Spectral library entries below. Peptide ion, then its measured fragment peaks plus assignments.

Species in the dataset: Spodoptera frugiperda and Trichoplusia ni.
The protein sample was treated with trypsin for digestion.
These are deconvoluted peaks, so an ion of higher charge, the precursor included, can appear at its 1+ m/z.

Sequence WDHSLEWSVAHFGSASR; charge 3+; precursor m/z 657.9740
129.102 33
130.065 107
159.092 266 Imm-W
173.128 27 int. SL-CO
175.119 92 y1
178.210 71
181.110 32 int. AH-CO
201.123 32 int. SL
209.104 95 int. AH
215.139 53
225.099 54 int. HS
250.959 29
253.093 97 int. DH
257.142 25
285.088 32
330.167 36 int. SLE
394.156 35
416.131 150
416.709 122 y8 2+
421.163 32 b3-H2O
439.171 105 b3
477.241 500 y5
515.200 51
526.208 41 b4
584.271 30
595.954 47 y16 3+
596.280 94
606.303 26 y6-H2O
624.310 999 y6
652.975 83
667.313 45 y12 2+
722.324 38
723.869 49 y13 2+
728.437 190
761.369 938 y7
767.383 219 y14 2+
767.872 175
768.345 150 b6
785.527 33
806.321 36
827.493 157
832.408 517 y8
835.921 33 y15 2+
836.411 35
839.396 31
910.431 39
931.483 96 y9
954.420 54 b7
1006.420 41
1018.510 264 y10
1023.426 99 b8-H2O
1025.463 33
1034.406 51
1041.445 119 b8
1071.641 94
1194.527 42
1204.588 225 y11
1211.553 178 b10
1333.644 43 y12
1652.807 152 y15-H2O
1670.802 461 y15
1767.825 72 y16-H2O
1954.880 397
1971.901 733
Estimated confidence: very strong, 99%

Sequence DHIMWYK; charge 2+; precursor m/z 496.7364
120.081 47
129.103 283 y1-H2O
130.065 25
130.087 266 y1-NH3
136.076 261 Imm-Y
147.113 370 y1
159.092 155 Imm-W
166.087 37
173.128 30
175.119 32
201.123 39
225.099 211 a2
232.141 32
235.082 62 b2-H2O
236.066 130
250.125 37
251.151 91 int. HI
253.093 999 b2
294.408 27
310.177 335 y2
318.018 30
318.125 53 int. MW
322.157 53
328.156 28
366.177 391 b3
415.231 31
431.213 46 int. IMW
446.721 33
458.233 56
479.212 61 b4-H2O
480.264 43
545.274 37
546.268 154
573.329 31
608.338 38
617.772 30
627.298 286 y4
629.372 41
637.298 36
658.349 187
683.294 43 b5
740.384 474 y5
742.461 96
745.401 45
746.394 109
765.355 33
790.396 29
791.398 103
846.362 36 b6
877.439 265 y6
878.431 151
879.519 161
974.457 119
Estimated confidence: very strong, 99%